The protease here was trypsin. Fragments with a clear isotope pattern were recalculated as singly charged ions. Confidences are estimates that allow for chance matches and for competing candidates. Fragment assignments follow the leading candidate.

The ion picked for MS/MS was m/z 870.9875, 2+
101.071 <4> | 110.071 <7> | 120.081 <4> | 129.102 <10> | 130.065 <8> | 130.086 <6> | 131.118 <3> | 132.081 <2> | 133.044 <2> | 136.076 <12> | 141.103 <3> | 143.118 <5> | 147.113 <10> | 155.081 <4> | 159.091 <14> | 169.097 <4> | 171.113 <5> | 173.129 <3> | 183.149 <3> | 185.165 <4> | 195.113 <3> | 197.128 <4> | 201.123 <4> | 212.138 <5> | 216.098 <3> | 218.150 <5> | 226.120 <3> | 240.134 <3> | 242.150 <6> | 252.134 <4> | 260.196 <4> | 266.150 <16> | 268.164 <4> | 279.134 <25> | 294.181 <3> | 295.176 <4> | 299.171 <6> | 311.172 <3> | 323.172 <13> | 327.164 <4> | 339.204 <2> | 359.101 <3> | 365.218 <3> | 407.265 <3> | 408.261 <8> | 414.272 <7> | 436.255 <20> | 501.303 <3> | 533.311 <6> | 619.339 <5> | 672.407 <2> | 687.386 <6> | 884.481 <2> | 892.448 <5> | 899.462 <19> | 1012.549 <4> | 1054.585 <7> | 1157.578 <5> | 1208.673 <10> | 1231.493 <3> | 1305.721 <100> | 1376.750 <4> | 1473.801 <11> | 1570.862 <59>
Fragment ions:
- y_1-H2O, 129.102
- y_1-NH3, 130.086
- internal-PA-CO, 141.103
- a_2, 143.118
- y_1, 147.113
- internal-GP, 155.081
- imm(W), 159.091
- internal-PA, 169.097
- b_2, 171.113
- internal-PP, 195.113
- internal-PV, 197.128
- y_2-NH3, 201.123
- y_2, 218.150
- internal-GPP, 252.134
- internal-PPA, 266.150
- b_3, 268.164
- internal-PPV, 294.181
- internal-GPPA, 323.172
- b_4, 365.218
- internal-PPVL, 407.265
- a_5, 408.261
- y_4, 414.272
- b_5, 436.255
- y_5, 501.303
- b_6, 533.311
- y_6, 687.386
- y_8, 899.462
- y_9, 1012.549
- b_11, 1054.585
- y_11, 1208.673
- y_12, 1305.721
- y_13, 1376.750
- y_14, 1473.801
- y_15, 1570.862
Likeliest peptide: LGPPAPPVLPDWSPVAK
Assignment confidence: 0.99
Modifications: none | Molecular formula: C84H129N19O21 | Theoretical neutral mass: 1739.9610 Da | Precursor error: -0.3 ppm | Intensity explained: 73% | Bond coverage: 12 of 16